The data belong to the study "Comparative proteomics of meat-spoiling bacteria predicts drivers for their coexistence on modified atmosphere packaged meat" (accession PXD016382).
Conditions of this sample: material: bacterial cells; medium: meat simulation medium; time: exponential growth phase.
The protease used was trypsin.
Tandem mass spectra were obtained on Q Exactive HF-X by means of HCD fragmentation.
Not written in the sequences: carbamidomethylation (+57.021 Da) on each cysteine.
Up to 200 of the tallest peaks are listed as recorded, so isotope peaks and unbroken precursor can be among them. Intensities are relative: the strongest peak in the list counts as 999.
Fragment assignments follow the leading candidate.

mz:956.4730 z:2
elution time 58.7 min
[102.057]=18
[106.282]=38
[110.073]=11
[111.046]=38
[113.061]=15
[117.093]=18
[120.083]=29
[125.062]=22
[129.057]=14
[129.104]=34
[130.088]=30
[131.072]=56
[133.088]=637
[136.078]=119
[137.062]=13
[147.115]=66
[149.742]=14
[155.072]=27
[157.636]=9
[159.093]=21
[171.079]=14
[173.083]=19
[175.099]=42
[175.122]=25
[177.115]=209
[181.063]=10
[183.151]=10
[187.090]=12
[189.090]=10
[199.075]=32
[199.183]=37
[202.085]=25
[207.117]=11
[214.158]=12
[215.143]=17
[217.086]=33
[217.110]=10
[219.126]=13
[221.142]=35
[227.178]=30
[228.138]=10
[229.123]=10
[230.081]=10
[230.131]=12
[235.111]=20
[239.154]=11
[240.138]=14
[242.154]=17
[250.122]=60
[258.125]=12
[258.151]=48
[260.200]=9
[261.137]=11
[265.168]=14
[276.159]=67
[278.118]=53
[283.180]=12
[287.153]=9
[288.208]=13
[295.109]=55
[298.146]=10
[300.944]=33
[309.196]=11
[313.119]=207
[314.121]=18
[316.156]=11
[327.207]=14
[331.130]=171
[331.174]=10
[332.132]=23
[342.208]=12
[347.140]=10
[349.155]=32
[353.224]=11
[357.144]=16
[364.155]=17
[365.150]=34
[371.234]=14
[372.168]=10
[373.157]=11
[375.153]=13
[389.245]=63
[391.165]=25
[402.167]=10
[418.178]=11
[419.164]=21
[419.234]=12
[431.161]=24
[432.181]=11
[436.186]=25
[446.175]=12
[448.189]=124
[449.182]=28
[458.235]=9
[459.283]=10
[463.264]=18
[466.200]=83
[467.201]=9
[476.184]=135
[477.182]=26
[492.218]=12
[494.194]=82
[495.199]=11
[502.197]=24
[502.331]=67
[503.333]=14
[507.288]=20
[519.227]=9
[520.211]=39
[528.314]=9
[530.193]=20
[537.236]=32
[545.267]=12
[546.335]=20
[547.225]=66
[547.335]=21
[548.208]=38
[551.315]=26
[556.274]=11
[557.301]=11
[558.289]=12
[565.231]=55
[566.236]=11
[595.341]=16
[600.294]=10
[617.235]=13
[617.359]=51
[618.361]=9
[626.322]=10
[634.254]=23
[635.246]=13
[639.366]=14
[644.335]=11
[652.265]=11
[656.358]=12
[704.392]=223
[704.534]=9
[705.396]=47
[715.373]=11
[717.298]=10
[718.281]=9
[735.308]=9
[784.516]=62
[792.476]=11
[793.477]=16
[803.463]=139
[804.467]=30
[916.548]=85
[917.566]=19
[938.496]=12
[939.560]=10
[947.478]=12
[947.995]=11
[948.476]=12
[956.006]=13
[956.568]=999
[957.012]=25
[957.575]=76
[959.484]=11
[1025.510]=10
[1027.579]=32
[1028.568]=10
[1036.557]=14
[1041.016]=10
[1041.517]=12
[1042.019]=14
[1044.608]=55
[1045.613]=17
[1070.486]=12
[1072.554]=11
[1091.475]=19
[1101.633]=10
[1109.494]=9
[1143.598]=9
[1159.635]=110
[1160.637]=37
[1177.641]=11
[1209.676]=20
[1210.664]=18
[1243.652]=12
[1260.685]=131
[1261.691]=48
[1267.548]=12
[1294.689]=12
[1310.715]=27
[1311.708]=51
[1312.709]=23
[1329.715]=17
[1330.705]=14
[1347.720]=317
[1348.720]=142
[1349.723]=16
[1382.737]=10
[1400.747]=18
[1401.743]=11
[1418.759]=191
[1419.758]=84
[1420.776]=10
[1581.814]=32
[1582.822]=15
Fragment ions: 147.115 y1 +K, 276.159 y2 +E, 389.245 y3 +L, 502.331 y4 +L, 617.359 y5 +D, 704.392 y6 +S, 803.463 y7 +V, 916.548 y8 +L, 1044.608 y9 +Q, 1159.635 y10 +D, 1260.685 y11 +T, 1347.720 y12 +S, 1418.759 y13 +A, 1581.814 y14 +Y, 217.086 b2 +ES, 331.130 b3 +N, 494.194 b4 +Y, 565.231 b5 +A, 652.265 b6 +S, 1109.494 b10, 129.104 y1-H2O, 130.088 y1-NH3, 258.151 y2-H2O, 371.234 y3-H2O, 1027.579 y9-NH3, 1243.652 y11-NH3, 1329.715 y12-H2O, 1400.747 y13-H2O, 199.075 b2-H2O, 313.119 b3-H2O, 476.184 b4-H2O, 547.225 b5-H2O, 548.208 b5-NH3, 634.254 b6-H2O, 635.246 b6-NH3, 735.308 b7-H2O, 1091.475 b10-H2O, 102.057 a1, 189.090 a2, 466.200 a4, 537.236 a5, 947.478 parent-H2O²⁺, 199.183 int. LL-CO, 202.085 int. SN, 207.117 int. YA-CO, 214.158 int. QL-CO, 227.178 int. LL, 229.123 int. DL, 235.111 int. YA, 242.154 int. QL, 250.122 int. NY-CO, 278.118 int. NY, 298.146 int. SDL-H2O, 316.156 int. SDL, 342.208 int. DLL, 347.140 int. SNY-H2O, 349.155 int. NYA, 365.150 int. SNY, 375.153 int. ASTD, 432.181 int. STDQ, 436.186 int. SNYA, 136.078 imm Y, 314.121 b3-H2O M+1, 332.132 b3 M+1, 467.201 a4 M+1, 495.199 b4 M+1, 503.333 y4 M+1, 566.236 b5 M+1, 618.361 y5 M+1, 705.396 y6 M+1, 804.467 y7 M+1, 1045.613 y9 M+1, 1160.637 y10 M+1, 1261.691 y11 M+1, 1348.720 y12 M+1, 1349.723 y12 M+2, 1401.743 y13-H2O M+1, 1419.758 y13 M+1, 1582.822 y14 M+1
Rank 1: ESNYASTDQLVSDLLEK, high
Elemental formula: C81H130N20O33
Theoretical neutral mass: 1910.9109 Da
Matched intensity: 50%
Bonds covered: 15 of 16
Protein match: N-acetyltransferase domain-containing protein (CKN69_12025, A0A7Z8CX81)
Location: 5-21
Neutral mass: 1910.931 Da